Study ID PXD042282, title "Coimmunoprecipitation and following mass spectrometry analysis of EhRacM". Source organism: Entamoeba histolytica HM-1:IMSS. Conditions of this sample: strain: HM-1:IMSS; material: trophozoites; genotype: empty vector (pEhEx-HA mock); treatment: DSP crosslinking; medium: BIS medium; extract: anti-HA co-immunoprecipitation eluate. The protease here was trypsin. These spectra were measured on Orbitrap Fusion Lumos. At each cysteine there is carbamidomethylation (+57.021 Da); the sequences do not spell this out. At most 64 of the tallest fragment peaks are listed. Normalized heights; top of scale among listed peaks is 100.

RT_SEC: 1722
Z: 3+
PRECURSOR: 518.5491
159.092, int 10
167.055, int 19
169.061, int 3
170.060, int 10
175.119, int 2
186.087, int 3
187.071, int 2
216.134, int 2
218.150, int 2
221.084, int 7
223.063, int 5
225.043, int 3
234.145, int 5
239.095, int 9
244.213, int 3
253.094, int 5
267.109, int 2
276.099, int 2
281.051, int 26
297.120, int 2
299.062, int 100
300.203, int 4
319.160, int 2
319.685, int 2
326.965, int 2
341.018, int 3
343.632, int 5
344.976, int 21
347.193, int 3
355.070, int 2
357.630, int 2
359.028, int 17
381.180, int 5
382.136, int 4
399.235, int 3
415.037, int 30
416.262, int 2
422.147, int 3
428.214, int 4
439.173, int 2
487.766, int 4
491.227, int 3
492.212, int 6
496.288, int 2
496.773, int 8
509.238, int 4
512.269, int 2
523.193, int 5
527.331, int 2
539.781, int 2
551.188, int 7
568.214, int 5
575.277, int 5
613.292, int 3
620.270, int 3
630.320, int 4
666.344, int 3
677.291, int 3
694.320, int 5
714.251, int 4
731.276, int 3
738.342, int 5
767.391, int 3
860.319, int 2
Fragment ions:
234.15 → y2 +SK
381.18 → y3 +M[Oxidation]
509.24 → y4 +Q
694.32 → y6 +GQ
439.17 → b3 +WDH
568.21 → b4 +E
731.28 → b5 +Y
860.32 → b6 +E
216.13 → y2-H2O
491.23 → y4-H2O
492.21 → y4-NH3
620.27 → y5-NH3
630.32 → y6-CH4SO
677.29 → y6-NH3
159.09 → W immonium
Peptide call: WDHEYEGQQM[Oxidation]SK (0.90)
Cleavages seen: 7 of 11 | From protein: Twinfilin (EHI_186770, C4LVP4) | Protein positions: 246-257 | Taxon: Entamoeba histolytica | Observed mass: 1552.625 Da | Stretches of unproven order: W1-H3, G7-Q8, S11-K12